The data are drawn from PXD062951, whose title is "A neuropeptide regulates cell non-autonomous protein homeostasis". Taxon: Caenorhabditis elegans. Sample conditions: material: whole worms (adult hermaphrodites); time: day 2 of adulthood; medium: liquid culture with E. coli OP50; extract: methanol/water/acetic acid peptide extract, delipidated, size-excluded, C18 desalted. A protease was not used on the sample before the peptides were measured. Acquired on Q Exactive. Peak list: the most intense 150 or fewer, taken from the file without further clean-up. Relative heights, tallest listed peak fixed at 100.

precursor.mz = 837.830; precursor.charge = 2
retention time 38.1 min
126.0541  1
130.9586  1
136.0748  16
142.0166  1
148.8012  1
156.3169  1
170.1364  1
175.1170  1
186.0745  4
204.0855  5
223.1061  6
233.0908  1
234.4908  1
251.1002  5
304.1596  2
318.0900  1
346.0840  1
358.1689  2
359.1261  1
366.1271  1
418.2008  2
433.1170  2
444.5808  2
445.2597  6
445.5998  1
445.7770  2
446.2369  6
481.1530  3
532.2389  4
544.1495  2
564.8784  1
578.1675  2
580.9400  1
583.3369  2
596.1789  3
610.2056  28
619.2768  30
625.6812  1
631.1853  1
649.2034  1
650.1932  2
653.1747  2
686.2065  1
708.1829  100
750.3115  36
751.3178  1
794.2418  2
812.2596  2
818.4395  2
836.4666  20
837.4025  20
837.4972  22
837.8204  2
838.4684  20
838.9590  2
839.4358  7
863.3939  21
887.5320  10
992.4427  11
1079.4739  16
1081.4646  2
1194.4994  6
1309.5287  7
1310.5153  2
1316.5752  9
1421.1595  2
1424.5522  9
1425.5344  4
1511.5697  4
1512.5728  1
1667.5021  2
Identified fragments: imm(Y) = 136.0748; y1 = 175.1170; a2 = 223.1061; b2-H2O = 233.0908; b2 = 251.1002; y2 = 304.1596; int(SDD) = 318.0900; int(DDD) = 346.0840; b3 = 366.1271; y3 = 418.2008; int(SDDD) = 433.1170; b4 = 481.1530; y4 = 532.2389; b5-H2O = 578.1675; b5 = 596.1789; y5 = 619.2768; y6 = 750.3115; y6 iso1 = 751.3178; b7-H2O = 794.2418; b7 = 812.2596; precursor²⁺ = 837.8204; y7 = 863.3939; y8 = 992.4427; y9 = 1079.4739; y10 = 1194.4994; y11 = 1309.5287; y12 = 1424.5522; y13 = 1511.5697; y13 iso1 = 1512.5728
First choice: YSDDDSELMSNNER
Confidence in the match: very strong
Chemical formula: C65H99N19O31S
Matched intensity: 39%
Source protein: Neuropeptide-Like Protein (nlp-20, Q94233)
Protein's organism: Caenorhabditis elegans
Stretches of unproven order: none